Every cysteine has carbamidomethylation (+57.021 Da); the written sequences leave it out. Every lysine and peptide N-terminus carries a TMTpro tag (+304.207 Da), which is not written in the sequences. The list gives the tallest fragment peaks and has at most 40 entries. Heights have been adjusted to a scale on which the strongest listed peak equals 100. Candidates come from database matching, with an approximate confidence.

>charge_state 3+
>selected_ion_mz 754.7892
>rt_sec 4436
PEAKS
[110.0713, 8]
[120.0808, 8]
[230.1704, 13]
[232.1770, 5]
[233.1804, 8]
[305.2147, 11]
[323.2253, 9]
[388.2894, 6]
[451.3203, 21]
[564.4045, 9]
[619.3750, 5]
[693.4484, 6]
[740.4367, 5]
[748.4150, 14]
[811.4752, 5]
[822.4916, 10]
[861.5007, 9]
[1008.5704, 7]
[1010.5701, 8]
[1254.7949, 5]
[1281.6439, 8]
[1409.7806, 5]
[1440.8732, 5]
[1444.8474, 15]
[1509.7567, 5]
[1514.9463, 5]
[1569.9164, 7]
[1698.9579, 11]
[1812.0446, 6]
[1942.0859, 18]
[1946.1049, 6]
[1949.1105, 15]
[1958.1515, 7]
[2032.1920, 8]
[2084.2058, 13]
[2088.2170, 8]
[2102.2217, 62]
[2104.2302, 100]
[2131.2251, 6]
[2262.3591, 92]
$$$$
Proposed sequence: SNLELFKEELK (prob. 99%)
Modified residues: only the fixed ones
Theoretical neutral mass: 2261.3453 Da
Mass error: +0.2 ppm
Explained intensity: 40%
Protein match: U2 snRNP-associated SURP motif-containing protein (U2surp, A0A8I5ZXP5)
Protein positions: 202-212
Taxon: Rattus norvegicus
Observed mass: 2261.346 Da
Assigned peaks: 2262.36: parent, 451.32: y1, 748.42: b4, 305.21: whole tag, 1698.96: b9, 822.49: y4, 564.40: y2, 861.50: b5, 120.08: Imm-F, 1008.57: b6, 1569.92: b8, 1812.04: b10, 693.45: y3, 1514.95: y7, 1254.79: y5, 1440.87: b7, 619.38: b3

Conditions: The sample material stems from Rattus norvegicus. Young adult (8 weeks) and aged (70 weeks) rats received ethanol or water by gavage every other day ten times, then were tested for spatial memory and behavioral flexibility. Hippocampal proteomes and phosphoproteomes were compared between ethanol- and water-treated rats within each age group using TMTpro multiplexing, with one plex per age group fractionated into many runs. Sample details: material: hippocampus; time: aged (70 weeks old at start); tmt mix: ethanol gavage and water gavage rats; fraction: 7. Protein digestion was performed with trypsin. Data acquired on Q Exactive HF.